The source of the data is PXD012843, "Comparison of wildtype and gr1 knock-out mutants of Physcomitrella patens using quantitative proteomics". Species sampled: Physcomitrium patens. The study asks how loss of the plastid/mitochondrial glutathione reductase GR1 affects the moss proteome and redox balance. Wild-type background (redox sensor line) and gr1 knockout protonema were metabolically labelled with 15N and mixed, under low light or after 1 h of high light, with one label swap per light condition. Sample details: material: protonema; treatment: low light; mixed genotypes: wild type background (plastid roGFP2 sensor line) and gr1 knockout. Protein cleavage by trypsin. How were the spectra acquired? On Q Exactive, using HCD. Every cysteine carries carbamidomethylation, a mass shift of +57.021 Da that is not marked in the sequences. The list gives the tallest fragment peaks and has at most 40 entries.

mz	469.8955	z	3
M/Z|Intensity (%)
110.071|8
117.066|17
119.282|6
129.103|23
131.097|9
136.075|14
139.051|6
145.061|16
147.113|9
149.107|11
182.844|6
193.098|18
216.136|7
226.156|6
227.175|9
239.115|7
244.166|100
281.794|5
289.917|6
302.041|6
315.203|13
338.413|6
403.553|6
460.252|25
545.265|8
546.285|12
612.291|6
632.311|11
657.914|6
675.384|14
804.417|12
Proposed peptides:
- GSGDSSLESKPSTR, probability 90%
Calculated monoisotopic mass: 1406.6638 Da | Backbone bonds with an ion: 5 of 13 | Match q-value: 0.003 | Protein match: Tudor domain-containing protein (LOC112294574, A0A2K1J4F2) | Taxon: Physcomitrium patens
Peak annotations: 117.07 = a2; 145.06 = b2; 460.25 = y4; 546.29 = y10++; 632.31 = y12++; 675.38 = y6; 804.42 = y7